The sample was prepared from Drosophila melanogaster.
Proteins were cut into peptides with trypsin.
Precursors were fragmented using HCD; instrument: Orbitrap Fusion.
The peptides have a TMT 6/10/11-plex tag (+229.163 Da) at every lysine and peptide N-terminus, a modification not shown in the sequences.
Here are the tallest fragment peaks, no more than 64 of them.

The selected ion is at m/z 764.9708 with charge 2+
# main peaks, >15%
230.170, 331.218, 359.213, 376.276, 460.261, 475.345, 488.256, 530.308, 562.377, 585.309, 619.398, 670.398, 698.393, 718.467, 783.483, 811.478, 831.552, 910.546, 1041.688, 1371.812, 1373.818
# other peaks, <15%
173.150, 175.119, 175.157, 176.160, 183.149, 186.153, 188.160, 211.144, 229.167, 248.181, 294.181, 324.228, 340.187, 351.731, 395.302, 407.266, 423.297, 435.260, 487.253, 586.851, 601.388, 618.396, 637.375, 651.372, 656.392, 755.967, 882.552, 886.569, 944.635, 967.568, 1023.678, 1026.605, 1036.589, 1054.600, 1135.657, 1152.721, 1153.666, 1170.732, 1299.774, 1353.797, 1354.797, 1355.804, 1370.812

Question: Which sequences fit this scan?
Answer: EEPLLVGSVK (very strong)

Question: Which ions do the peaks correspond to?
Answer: 376.28: y1 +K, 475.35: y2 +V, 562.38: y3 +S, 619.40: y4 +G, 718.47: y5 +V, 831.55: y6 +L, 944.64: y7 +L, 1041.69: y8 +P, 1170.73: y9 +E, 359.21: b1 +E, 488.26: b2 +E, 585.31: b3 +P, 698.39: b4 +L, 811.48: b5 +L, 910.55: b6 +V, 967.57: b7 +G, 1054.60: b8 +S, 1153.67: b9 +V, 601.39: y4-H2O, 1023.68: y8-H2O, 1152.72: y9-H2O, 1036.59: b8-H2O, 1135.66: b9-H2O, 331.22: a1, 460.26: a2, 670.40: a4, 783.48: a5, 882.55: a6, 1026.61: a8, 755.97: precursor-H2O^2, 183.15: int. PL-CO, 211.14: int. PL, 324.23: int. PLL, 340.19: int. EPL, 423.30: int. PLLV, 230.17: whole tag

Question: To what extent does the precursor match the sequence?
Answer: Error -0.5 ppm vs. calculated m/z 764.9712.